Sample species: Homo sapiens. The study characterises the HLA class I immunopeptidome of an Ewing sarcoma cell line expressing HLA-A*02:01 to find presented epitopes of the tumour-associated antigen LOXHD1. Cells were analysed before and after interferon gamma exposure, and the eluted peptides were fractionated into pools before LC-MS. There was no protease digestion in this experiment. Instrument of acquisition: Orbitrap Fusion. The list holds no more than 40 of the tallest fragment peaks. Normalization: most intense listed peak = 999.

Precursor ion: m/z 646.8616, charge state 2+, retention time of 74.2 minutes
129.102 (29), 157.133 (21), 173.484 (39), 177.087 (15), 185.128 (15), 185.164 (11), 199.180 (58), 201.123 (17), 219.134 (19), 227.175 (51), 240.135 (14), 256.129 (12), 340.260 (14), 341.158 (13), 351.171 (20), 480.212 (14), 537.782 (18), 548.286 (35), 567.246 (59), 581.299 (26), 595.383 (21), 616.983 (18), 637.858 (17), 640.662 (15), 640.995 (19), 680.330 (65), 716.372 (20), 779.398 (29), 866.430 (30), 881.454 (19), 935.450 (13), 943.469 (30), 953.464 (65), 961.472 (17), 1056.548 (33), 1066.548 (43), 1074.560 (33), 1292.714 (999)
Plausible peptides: {"LLLSSVLSEKGM(ox)": "99%"}
Modifications: oxidation on M12
Formula: C56H101N13O19S
Matched intensity: 75%
Source protein: Zinc finger E-box-binding homeobox 2 (ZEB2, O60315)
Protein positions: 634-645
Organism: Homo sapiens
Peak identities:
129.102 29 ?
157.133 21 ?
173.484 39 ?
177.087 15 ?
185.128 15 ?
185.164 11 ?
199.180 58 a2
201.123 17 ?
219.134 19 ?
227.175 51 b2
240.135 14 ?
256.129 12 ?
340.260 14 b3
341.158 13 ?
351.171 20 y3
480.212 14 y4
537.782 18 ?
548.286 35 ?
567.246 59 y5
581.299 26 ?
595.383 21 b6-H2O
616.983 18 ?
637.858 17 prec-H2O^2+
640.662 15 ?
640.995 19 ?
680.330 65 y6
716.372 20 ?
779.398 29 y7
866.430 30 y8
881.454 19 ?
935.450 13 y9-H2O
943.469 30 ?
953.464 65 y9
961.472 17 ?
1056.548 33 ?
1066.548 43 y10
1074.560 33 ?
1292.714 999 prec